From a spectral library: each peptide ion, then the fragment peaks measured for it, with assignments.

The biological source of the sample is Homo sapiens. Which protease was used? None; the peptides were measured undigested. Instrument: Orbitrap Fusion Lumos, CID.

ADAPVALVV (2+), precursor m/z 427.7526
143.094   3.38
151.086   2.62
178.254   1.88
178.264   4.10
184.133   1.99
185.164   1.33
190.124   1.48
193.138   2.09
202.107   9.69
213.159   4.62
213.639   1.38
216.123   2.80
217.154   15.20 y2
243.146   4.58
250.154   2.91
258.108   1.49 b3
261.497   1.54
266.689   2.17
269.186   1.30
284.184   3.28
284.434   1.49
284.516   2.57
284.683   4.46
284.851   1.97
291.193   1.38
330.238   29.98 y3
331.547   1.55
338.215   1.92
341.219   1.33
351.218   2.94
351.552   1.70
355.893   4.68
356.225   3.81
367.269   13.49
369.212   15.84
378.910   1.34
379.244   1.30
380.245   1.66
381.243   1.53
383.236   2.77
383.573   1.36
384.246   2.90
384.582   1.31
384.736   6.57
391.252   1.60
400.044   1.85
401.277   8.33 y4
402.211   1.51
403.138   1.49
405.257   1.52
405.505   2.35
409.183   1.92
409.220   2.08
409.291   100.00
410.267   3.77
418.296   6.99
418.746   1.36 precursor-H2O++
419.248   1.60
436.217   2.04 b5-H2O
437.677   2.04
437.877   1.51
445.610   3.11
445.946   2.47
446.286   3.04
451.041   1.31
451.314   4.51
454.229   8.39 b5
459.460   1.37
462.186   1.80
466.295   1.42
476.138   1.44
476.300   2.42
478.974   2.13
479.310   1.82
484.786   2.65
485.286   4.96
491.796   2.67
495.314   1.41
506.309   1.44
512.312   1.56
512.647   1.55
517.318   1.53
517.652   1.64
525.266   51.27 b6
526.324   3.31
540.338   1.32
568.361   1.34
573.701   1.57
574.035   1.66
576.870   1.31
597.400   2.73 y6
607.040   1.50
620.340   1.76 b7-H2O
626.377   3.28
638.350   30.74 b7
685.390   4.03
699.408   2.73
719.409   1.97 b8-H2O
737.418   45.92 b8
768.466   1.48
Certainty: firm, 99%

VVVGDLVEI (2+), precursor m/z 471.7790
133.085   1.99
133.117   1.15
141.816   1.12
143.946   1.53
147.101   3.10
151.077   10.42
177.112   5.63
178.256   100.00
178.423   1.39
183.046   1.49
183.203   1.30
191.127   1.34
197.128   4.78
199.143   2.23 b2
209.164   3.03
210.148   2.64
216.739   1.34
239.087   1.62
241.885   1.31
243.133   25.46 y2-H2O
249.169   2.18
256.107   1.54
261.144   15.42 y2
261.649   1.68
269.012   1.40
272.123   1.96 internal VGD
283.116   1.74
293.194   3.24
298.212   2.00 b3
311.206   2.29
315.167   2.01
316.148   3.27
325.164   2.10
327.140   1.42
333.177   13.39
335.178   1.75
337.212   2.78
351.237   2.46
355.231   6.87 b4
360.211   11.21 y3
369.248   1.93
371.217   2.19
380.148   5.00
394.196   8.20
395.263   5.92
406.229   8.55
410.256   1.64
411.164   1.88
413.273   24.69
415.699   2.56
418.250   2.05
424.304   1.93
435.331   2.24
436.165   1.70
436.205   2.58
436.262   33.52
436.314   1.89
436.661   1.65
437.180   7.97
437.213   2.99
437.271   10.63
442.942   3.06
443.088   1.82
446.258   3.31
453.120   2.50
453.173   3.34
453.234   61.47
453.309   2.29
453.343   10.17
453.704   5.58
453.788   9.54
454.145   2.19
454.178   4.29
454.268   7.01
454.326   5.99
455.190   8.91
455.249   7.05
455.283   53.47 y4-H2O
495.927   1.90
498.141   2.78
498.292   5.84
583.344   17.10 b6
611.375   25.56
641.383   1.89
645.344   2.60 y6
682.413   44.78 b7
726.412   2.09
744.417   10.25 y7
811.455   98.10 b8
839.154   1.99
Certainty: firm, 99%

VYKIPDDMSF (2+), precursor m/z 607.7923
178.253   3.26
178.263   29.54
181.614   1.76
183.202   1.35
211.537   1.43
221.083   5.84
235.143   2.26 a2
242.017   1.42
253.118   1.88 y2
291.151   1.48
295.102   5.94
309.031   1.52
357.258   1.52
369.121   2.82
381.372   1.67
382.219   2.11
391.233   6.16 b3
393.588   1.61
397.853   1.53
422.268   16.74
440.243   6.71
440.278   100.00
458.421   1.54
459.153   1.53 internal PDDM
485.336   8.25
490.278   2.36
504.317   16.93 b4
507.268   6.09
508.455   1.50
519.032   2.04
525.251   6.46 b9++
561.592   1.56
563.019   1.54
568.635   1.97
570.485   1.74
571.314   2.05
572.869   1.67
581.100   2.41
583.030   2.24
583.993   2.14
586.691   2.24
589.004   2.35
589.288   2.30
589.330   34.35
589.498   8.28
589.568   2.19
590.060   5.26
590.277   2.57
591.360   11.64
614.348   2.09
615.350   3.45
621.548   3.09
629.402   2.39
629.485   6.18
630.353   8.24
633.387   6.98
636.530   2.61
639.410   2.78
642.326   2.45
644.952   3.45
652.250   2.22
661.751   2.67
666.249   3.00
682.274   2.85
683.624   3.14
711.265   22.28 y6
769.831   2.14
803.882   2.88
824.347   13.12 y7
904.491   2.71
935.445   1.73
952.440   14.43 y8
962.461   3.08 b8
1049.492   7.04 b9
Certainty: firm, 99%

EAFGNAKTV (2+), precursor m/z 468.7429
151.084   19.36
178.261   35.28
184.169   5.34
219.133   8.29 y2
319.138   2.06 internal FGN
345.240   2.30
346.241   3.03
347.228   12.08 y3
359.695   2.23 y7-H2O++
360.189   2.82 y7-NH3++
368.702   10.04 y7++
369.262   2.38
374.744   21.89
378.193   2.49
386.271   2.58
400.253   2.23 y4-H2O
401.196   5.72 b8-H2O++
406.198   15.37
406.531   2.87
406.865   1.95
418.264   9.61 y4
428.736   2.34
436.737   2.03
437.764   7.09
438.225   2.59
441.726   2.75
442.220   8.13
443.404   1.95
449.354   2.66
449.387   1.97
450.463   2.30
450.731   100.00
450.956   2.39
451.067   2.48
451.264   2.01
453.133   2.51
453.263   3.37
453.887   2.02
459.805   1.96
476.282   3.05
477.177   1.95
477.276   6.65
480.712   2.19
485.146   2.70
486.811   2.95
486.926   2.07
490.959   2.01
490.995   4.72
491.751   5.81
491.794   2.17
492.669   5.96
493.136   2.46
494.602   2.04
494.929   3.41
495.015   2.30
495.303   3.27
495.480   2.22
496.679   2.37
497.344   2.67
498.214   2.59
498.789   2.48
498.993   2.80
500.361   2.40
501.268   2.32
501.520   2.13
501.900   9.52
502.000   7.23
502.989   2.12
503.402   2.75
505.533   2.59
511.305   3.46
512.457   2.65
519.401   3.03
519.465   3.16
523.329   2.44
523.665   2.35
523.827   2.59
526.813   2.42
532.309   6.75 y5
533.657   2.76
537.231   2.39
538.343   2.47
538.968   2.27
554.825   2.95
572.245   23.44 b6-H2O
589.145   2.28
589.329   9.67 y6
605.172   2.55
608.792   10.21
611.367   2.33
623.169   2.77
683.312   3.36
700.341   8.31 b7-H2O
718.351   7.47 b7
736.398   8.36 y7
748.483   2.10
783.375   2.76
784.366   5.31
801.388   28.69 b8-H2O
819.398   3.45 b8
Certainty: firm, 99%

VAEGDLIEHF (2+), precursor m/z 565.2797
151.043   1.29
151.065   2.34
151.076   13.83
151.088   3.11
151.098   1.77
151.110   1.59
151.120   1.48
152.725   1.59
171.112   7.37 b2
171.290   1.68
171.721   1.81
178.256   91.75
201.087   2.90 internal AE
258.110   1.90 internal AEG
267.108   1.88 internal EH
300.154   11.68 b3
303.144   9.52 y2
307.818   1.78
337.883   2.02
373.134   2.31 internal AEGD
375.005   20.04
376.204   1.81
414.177   9.95 y3-H2O
416.151   2.24
432.187   34.96 y3
454.194   7.23 b5-H2O
463.254   2.64
471.221   6.71 y8-H2O++
472.204   7.78 b5
479.738   2.91
480.227   10.61 y8++
482.739   24.01 b9++
504.257   1.95
509.296   2.45
510.253   8.51
512.277   3.27
515.742   17.54 y9++
517.029   3.51
533.643   2.45
535.035   3.28
537.982   2.84
542.276   2.50
542.482   2.11
545.270   54.05 y4
546.614   2.22
547.091   6.75
547.266   9.55
547.312   3.21
547.560   7.60
548.298   10.08
548.337   3.88
549.263   3.10
567.275   3.53 b6-H2O
582.880   2.78
585.288   11.36 b6
658.355   17.50 y5
684.402   3.15
698.369   15.53 b7
701.345   2.28
755.401   39.40
773.380   8.72 y6
827.417   6.77 b8
830.403   70.36 y7
862.464   8.09
884.427   2.49
941.436   9.28 y8-H2O
942.455   10.71
943.470   2.54
959.446   100.00 y8
964.473   10.80 b9
1030.483   12.56 y9
Certainty: firm, 99%

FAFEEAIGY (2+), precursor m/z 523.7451
148.782   1.55
151.080   14.48
151.088   10.73
161.828   1.57
165.054   2.49
165.391   1.43
169.100   1.55
178.260   45.70
181.112   2.17
182.081   14.29 y1
184.073   29.35
193.097   6.74
239.102   55.08 y2
255.159   2.40
259.671   6.77
268.167   3.08
275.174   2.33
283.047   3.67
284.045   2.07
286.955   2.08
290.154   2.00
301.058   2.73
301.103   4.16
302.058   2.32
310.693   2.93
319.113   1.89
322.137   2.24
323.700   2.94
337.125   2.18
341.156   2.60
351.217   1.89
352.185   15.82 y3
356.294   19.56
366.226   2.96
377.152   1.93
387.251   2.93
402.443   2.34
423.224   16.32 y4
435.234   2.54
439.179   2.12
440.763   18.43
441.198   2.32
447.258   6.25
459.279   2.53
460.305   8.03
462.322   12.41
472.302   8.06
476.214   2.34
478.315   21.19
487.163   2.80
487.231   2.97
487.352   8.98
489.226   2.32
491.197   3.03
491.789   2.28
495.221   30.54 b4
501.244   8.48
501.927   2.68
505.162   6.55
505.204   9.48
505.239   8.98
505.362   44.80
505.800   2.42
506.130   6.68
506.244   15.61
506.277   4.10
506.658   3.12
507.102   8.97
508.029   2.54
508.590   2.07
512.635   2.78
532.933   8.75
534.178   9.28
548.033   7.72
550.473   3.13
551.927   9.73
552.264   13.09 y5
556.591   6.72
558.018   2.09
558.569   8.64
559.355   3.48
567.361   3.85
568.902   2.75
590.105   2.87
598.348   3.44
600.714   2.18
624.265   18.75 b5
695.302   21.01 b6
790.380   2.53 b7-H2O
808.386   100.00 b7
865.407   31.01 b8
880.522   6.66
Certainty: firm, 99%